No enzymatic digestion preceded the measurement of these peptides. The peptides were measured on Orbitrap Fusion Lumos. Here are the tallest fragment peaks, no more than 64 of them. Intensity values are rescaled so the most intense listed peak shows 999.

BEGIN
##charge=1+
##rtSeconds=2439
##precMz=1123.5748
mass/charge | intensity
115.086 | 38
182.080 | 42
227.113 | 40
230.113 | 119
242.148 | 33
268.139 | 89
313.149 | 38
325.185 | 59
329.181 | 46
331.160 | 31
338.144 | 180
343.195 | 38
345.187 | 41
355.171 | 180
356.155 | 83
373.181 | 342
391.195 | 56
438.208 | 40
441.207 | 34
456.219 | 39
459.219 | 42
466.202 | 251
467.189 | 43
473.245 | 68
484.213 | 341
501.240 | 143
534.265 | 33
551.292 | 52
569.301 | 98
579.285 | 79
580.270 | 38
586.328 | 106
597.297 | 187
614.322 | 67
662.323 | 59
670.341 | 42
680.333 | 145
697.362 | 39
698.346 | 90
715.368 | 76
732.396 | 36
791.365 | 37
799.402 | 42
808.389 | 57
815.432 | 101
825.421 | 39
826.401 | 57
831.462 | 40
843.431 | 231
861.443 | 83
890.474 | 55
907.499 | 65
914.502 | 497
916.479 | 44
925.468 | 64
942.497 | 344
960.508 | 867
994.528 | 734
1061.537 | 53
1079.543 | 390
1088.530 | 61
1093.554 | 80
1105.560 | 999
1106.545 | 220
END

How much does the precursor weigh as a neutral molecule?
Neutral mass: 1122.568 Da; formula: (m/z − 1.00728) × 1.

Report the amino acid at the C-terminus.
Y, tyrosine.

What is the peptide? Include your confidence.
ESRQITQVY
Confidence in the match: near certain

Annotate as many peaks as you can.
prec-H2O 1105.560, y(8) 994.528, a(8) 914.502, b(8) 942.497, b(3) 373.181, b(4)-NH3 484.213, b(7) 843.431, prec-NH3 1106.545, b(5)-NH3 597.297, b(4) 501.240, internal TQ 230.113, a(5) 586.328, a(7) 815.432, b(6)-NH3 698.346, b(6) 715.368, a(4) 473.245, b(5) 614.322, y(7) 907.499, b(8)-NH3 925.468, internal QIT-H2O 325.185, b(7)-NH3 826.401, y(3)-H2O 391.195, y(7)-NH3 890.474, internal TQV 329.181, y(1) 182.080, a(3) 345.187, b(7)-H2O 825.421, b(6)-H2O 697.362, internal QIT 343.195, internal QI 242.148

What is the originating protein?
Serine/threonine-protein phosphatase 6 catalytic subunit (PPP6C, O00743, Homo sapiens), residues 115 to 123 (shared; other genes: 3).

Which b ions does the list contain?
b3, b4, b5, b6, b7 and b8.

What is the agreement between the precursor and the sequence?
The expected m/z is 1123.5742, making the error +0.5 ppm.

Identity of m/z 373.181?
Ion: b(3). m/z: 373.181. Corresponds to the first 3 residues (ESR), charge 1+.